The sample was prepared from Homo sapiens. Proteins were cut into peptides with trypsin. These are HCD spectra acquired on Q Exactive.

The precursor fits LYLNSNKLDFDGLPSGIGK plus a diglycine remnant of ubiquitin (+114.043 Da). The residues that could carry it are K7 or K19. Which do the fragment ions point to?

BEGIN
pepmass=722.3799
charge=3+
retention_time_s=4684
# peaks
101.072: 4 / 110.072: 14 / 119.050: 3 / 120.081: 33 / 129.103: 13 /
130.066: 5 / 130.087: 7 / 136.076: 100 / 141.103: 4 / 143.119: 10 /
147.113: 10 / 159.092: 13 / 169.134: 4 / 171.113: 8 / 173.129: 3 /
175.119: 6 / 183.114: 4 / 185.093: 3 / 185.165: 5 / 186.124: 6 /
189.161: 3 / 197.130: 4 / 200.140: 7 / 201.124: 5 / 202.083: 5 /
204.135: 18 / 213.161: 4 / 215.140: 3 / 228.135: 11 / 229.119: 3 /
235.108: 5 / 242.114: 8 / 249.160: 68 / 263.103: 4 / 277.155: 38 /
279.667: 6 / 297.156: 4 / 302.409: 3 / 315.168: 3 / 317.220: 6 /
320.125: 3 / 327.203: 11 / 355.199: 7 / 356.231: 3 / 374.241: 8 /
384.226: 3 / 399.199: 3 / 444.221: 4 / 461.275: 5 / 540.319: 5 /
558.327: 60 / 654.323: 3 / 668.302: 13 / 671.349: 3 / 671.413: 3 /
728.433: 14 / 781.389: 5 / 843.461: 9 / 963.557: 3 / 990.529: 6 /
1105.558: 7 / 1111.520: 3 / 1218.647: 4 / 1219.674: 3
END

The residue carrying it is K7: LYLNSNK(+114.04)LDFDGLPSGIGK. A modification at K7 accounts for y2 at 204.135, y6 at 558.327 and y8 at 728.433, whereas one at K19 does not.

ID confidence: almost certain, 99%
Annotation: y1 at 147.113, y2 at 204.135, y3 at 317.220, y4 at 374.241, y5 at 461.275, y6 at 558.327, y6++ at 279.667, y7 at 671.413, y8 at 728.433, y9 at 843.461, y10 at 990.529, y11 at 1105.558, y12 at 1218.647, b2 at 277.155, y1-H2O at 129.103, y1-NH3 at 130.087, y2-H2O at 186.124, y4-H2O at 356.231, y6-H2O at 540.319, y7-H2O++ at 327.203, a2 at 249.160, int. GL-CO at 143.119, int. GL at 171.113, int. PS at 185.093, int. LN-CO at 200.140, int. LD-CO at 201.124, int. NS at 202.083, int. LN at 228.135, int. LD at 229.119, int. DF-CO at 235.108, int. PSG at 242.114, int. DF at 263.103, int. LNS-H2O at 297.156, int. LNS at 315.168, int. FDG at 320.125, int. GLPS at 355.199, int. SNK(+114.04) at 444.221, F immonium at 120.081, Y immonium at 136.076